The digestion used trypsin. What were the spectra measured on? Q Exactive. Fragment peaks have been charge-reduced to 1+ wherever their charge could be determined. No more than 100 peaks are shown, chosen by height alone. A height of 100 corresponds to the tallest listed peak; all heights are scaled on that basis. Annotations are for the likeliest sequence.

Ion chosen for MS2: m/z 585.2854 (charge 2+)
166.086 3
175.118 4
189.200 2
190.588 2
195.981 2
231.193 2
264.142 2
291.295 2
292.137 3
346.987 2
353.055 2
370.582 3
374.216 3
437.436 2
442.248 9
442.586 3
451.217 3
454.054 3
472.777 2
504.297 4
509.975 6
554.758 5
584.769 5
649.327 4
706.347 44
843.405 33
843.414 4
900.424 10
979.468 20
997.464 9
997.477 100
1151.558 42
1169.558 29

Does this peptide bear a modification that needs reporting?
No.

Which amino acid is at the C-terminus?
That is arginine (R).

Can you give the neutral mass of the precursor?
Multiplying (m/z − 1.00728) by 2 gives a neutral mass of 1168.556 Da.

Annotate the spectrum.
y1 +R 175.118
y7 649.327
y8 +G 706.347
y9 +H 843.405
y10 +G 900.424
y11 +P 997.477
y11-H2O 979.468
precursor 1169.558
PGH internal 292.137

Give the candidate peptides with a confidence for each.
* ATPGHGGATSSAR: 99%

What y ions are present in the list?
y1, y7, y8, y9, y10 and y11.